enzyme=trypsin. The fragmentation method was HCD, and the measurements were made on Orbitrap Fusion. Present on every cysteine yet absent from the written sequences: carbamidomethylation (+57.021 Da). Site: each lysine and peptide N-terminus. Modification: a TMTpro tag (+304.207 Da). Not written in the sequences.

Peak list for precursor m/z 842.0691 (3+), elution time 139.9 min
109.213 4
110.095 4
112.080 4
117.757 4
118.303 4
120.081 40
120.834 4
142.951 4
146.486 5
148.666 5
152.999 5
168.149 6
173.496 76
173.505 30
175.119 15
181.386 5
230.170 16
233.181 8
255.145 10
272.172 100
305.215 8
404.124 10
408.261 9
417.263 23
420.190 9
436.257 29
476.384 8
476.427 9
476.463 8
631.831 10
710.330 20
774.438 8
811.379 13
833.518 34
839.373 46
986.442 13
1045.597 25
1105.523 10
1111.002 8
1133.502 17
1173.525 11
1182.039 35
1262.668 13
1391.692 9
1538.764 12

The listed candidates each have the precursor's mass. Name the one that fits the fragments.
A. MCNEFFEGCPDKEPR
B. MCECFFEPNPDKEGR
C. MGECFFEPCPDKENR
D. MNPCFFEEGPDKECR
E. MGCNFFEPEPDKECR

A (MCNEFFEGCPDKEPR). Series b and y, matched ions: 13 for A, 2 for B, 2 for C, 2 for D and 2 for E.

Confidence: very strong
Ion assignments: 120.08 imm(F), 175.12 y(1), 255.15 y(2)-NH3, 272.17 y(2), 305.22 whole tag, 404.12 internal CNE, 408.26 a(1), 417.26 y(4)(2+), 436.26 b(1), 631.83 y(8)(2+), 710.33 b(3), 774.44 internal PDKE, 811.38 a(4), 833.52 y(4), 839.37 b(4), 986.44 b(5), 1045.60 y(6), 1105.52 a(6), 1133.50 b(6), 1391.69 y(9), 1538.76 y(10)